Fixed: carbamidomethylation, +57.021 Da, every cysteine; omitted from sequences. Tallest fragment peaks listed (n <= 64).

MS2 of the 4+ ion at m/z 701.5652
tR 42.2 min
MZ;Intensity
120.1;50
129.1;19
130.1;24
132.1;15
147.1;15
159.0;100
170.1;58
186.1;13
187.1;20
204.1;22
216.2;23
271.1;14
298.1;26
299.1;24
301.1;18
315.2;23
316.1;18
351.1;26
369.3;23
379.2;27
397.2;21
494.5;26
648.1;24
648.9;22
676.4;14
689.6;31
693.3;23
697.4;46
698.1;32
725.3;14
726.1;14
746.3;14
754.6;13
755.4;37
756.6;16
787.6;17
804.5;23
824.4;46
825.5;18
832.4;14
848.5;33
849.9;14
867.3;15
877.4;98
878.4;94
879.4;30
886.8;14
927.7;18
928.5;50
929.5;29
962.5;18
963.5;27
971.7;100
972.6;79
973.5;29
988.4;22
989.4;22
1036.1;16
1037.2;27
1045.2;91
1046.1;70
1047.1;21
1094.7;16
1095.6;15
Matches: {"WQ(deam)QGNVFSCSVMHEALHN(deam)HYTQK": "very low, 35%", "WQQ(deam)GNVFSCSVMHEALHN(deam)HYTQK": "very low, 20%", "WQ(deam)QGNVFSCSVMHEALHNHYTQ(deam)K": "very low, 15%", "WQQGN(deam)VFSCSVMHEALHN(deam)HYTQK": "very low, 10%"}
Measured neutral mass: 2802.232 Da
Ions assigned for the leading candidate: 159.0 -> imm(W), 971.7 -> y16++, 1045.2 -> y17++, 120.1 -> imm(F), 928.5 -> y7 or y15++, 755.4 -> y12++, 848.5 -> y14++, 689.6 -> y11++, 298.1 -> b2-H2O, 648.1 -> b11++, 130.1 -> y1-NH3, 129.1 -> y1-H2O, 787.6 -> y20+++, 147.1 -> y1, 676.4 -> y5

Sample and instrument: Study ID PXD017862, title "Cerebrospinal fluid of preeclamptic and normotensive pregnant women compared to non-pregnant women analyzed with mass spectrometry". Source species: Homo sapiens. The study asks whether pregnancy-related proteins in cerebrospinal fluid are associated with preeclampsia. CSF collected at spinal anesthesia from preeclamptic women, normotensive pregnant women and non-pregnant women was compared by label-free proteomics. Sample conditions: material: cerebrospinal fluid; clinical group: non-pregnant. Digestion: trypsin. Instrument: Orbitrap Fusion Lumos; fragmentation: HCD. MS2 resolution: low (0.5 m/z tolerance).